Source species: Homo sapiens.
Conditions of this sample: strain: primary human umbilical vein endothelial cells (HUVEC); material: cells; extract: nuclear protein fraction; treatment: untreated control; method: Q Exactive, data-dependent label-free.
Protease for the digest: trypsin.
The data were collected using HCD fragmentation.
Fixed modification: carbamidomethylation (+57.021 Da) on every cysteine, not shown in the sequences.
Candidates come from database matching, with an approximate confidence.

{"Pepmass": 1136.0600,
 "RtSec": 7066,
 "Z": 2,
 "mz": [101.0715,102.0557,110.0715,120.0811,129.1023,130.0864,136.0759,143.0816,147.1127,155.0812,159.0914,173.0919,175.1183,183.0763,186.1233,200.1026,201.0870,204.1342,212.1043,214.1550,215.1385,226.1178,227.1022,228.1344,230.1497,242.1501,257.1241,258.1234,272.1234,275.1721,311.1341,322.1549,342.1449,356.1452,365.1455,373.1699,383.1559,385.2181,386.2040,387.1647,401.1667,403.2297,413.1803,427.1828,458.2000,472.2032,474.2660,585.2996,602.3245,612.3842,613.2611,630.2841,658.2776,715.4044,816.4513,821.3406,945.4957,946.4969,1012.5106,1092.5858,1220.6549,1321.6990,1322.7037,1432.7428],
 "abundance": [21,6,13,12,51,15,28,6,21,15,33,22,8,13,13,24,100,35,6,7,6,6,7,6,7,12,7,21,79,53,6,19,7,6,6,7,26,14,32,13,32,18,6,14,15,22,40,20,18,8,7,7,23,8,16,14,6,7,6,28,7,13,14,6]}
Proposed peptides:
  AEAEAWYQTKFETLQAQAGK selected as M+1: fairly high
Molecular formula: C102H152N26O33
Calculated mass: 2269.1015 Da
Share of listed intensity explained: 84%
From protein: Keratin, type II cytoskeletal 7 (KRT7, P08729)
Neutral mass: 2270.105 Da (M+1 peak)
Order not fixed by the main ion series: A1-E2, K10-F11
What each peak is:
147.1127,y1
204.1342,y2
275.1721,y3
403.2297,y4
474.2660,y5
602.3245,y6
715.4044,y7
816.4513,y8
945.4957,y9
1220.6549,y11
1321.6990,y12
201.0870,b2
272.1234,b3
401.1667,b4
472.2032,b5
658.2776,b6
821.3406,b7
129.1023,y1-H2O
130.0864,y1-NH3
186.1233,y2-H2O
385.2181,y4-H2O
386.2040,y4-NH3
585.2996,y6-NH3
1432.7428,y13-NH3
183.0763,b2-H2O
383.1559,b4-H2O
173.0919,a2
373.1699,a4
630.2841,a6
200.1026,internal-QA
214.1550,internal-LQ-CO
215.1385,internal-TL
230.1497,internal-TK
242.1501,internal-LQ
257.1241,internal-QAG
258.1234,internal-AW
387.1647,internal-EAW
458.2000,internal-AEAW
101.0715,immonium Q
102.0557,immonium E
120.0811,immonium F
136.0759,immonium Y
159.0914,immonium W
946.4969,y9 isotope
1322.7037,y12 isotope